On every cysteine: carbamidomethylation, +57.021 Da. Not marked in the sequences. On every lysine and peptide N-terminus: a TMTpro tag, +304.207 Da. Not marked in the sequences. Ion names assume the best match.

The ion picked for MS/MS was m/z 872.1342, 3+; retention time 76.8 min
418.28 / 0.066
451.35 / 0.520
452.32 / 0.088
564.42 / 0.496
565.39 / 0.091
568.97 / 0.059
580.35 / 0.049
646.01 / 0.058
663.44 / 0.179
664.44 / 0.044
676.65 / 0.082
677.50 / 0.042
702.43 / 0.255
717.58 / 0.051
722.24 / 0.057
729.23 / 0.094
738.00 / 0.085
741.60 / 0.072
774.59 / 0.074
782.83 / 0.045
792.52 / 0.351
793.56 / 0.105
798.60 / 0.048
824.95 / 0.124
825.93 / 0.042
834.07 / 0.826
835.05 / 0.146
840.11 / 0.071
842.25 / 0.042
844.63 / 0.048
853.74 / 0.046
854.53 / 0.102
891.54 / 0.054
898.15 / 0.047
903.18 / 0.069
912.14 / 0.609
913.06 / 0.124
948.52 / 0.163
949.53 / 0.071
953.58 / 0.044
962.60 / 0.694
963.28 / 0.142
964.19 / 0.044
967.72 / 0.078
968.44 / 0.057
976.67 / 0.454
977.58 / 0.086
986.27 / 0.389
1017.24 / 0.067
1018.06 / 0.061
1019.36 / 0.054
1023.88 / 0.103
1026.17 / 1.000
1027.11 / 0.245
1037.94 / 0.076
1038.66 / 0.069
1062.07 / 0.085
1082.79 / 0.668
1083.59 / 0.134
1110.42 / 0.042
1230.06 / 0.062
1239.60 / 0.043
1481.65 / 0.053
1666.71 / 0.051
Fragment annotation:
451.35  y1 +K
564.42  y2 +L
663.44  y3 +V
792.52  y4 +E
891.54  y5 +V
418.28  b1 +I
1110.42  b7
1239.60  b8 +E
676.65  b9^2 +L
1481.65  b10 +E
741.60  b10^2
798.60  b11^2 +N
1666.71  b12 +A
834.07  b12^2
912.14  b14^2 +GV
976.67  b15^2 +E
1026.17  b16^2 +V
1082.79  b17^2 +L
774.59  y4-H2O
702.43  b4-H2O
824.95  b12-H2O^2
452.32  y1 iso1
565.39  y2 iso1
664.44  y3 iso1
793.56  y4 iso1
ID: ISTNCTEELENAGVEVLK (99%)
Molecular formula: C99[13C]14H190N24[15N]4O39S
Monoisotopic mass: 2613.3817 Da
Precursor error: -0.3 ppm
Share of listed intensity explained: 61%
Bonds covered: 12 of 17
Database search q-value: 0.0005
Protein match: Glutathione reductase, mitochondrial (GSR, P00390)
Protein positions: 274-291
Species: Homo sapiens
Measured neutral mass: 2613.381 Da
Termini: one end was not made by the enzyme

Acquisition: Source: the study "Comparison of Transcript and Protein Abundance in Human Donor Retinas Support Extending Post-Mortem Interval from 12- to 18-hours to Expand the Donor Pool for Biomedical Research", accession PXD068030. Sample: Homo sapiens. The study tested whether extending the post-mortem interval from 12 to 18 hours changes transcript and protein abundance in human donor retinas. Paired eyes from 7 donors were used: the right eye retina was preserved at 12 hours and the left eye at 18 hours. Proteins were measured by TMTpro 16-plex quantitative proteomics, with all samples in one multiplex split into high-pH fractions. Experimental condition: material: retina (macular punch inferior to fovea); mixed in multiplex: post-mortem interval 12 h and 18 h, 7 donors; fraction: high pH fraction 22% acetonitrile. Cleaved with trypsin. Spectra were recorded on Orbitrap Eclipse using CID fragmentation. Fragment masses are of low resolution, good to about 0.5 m/z.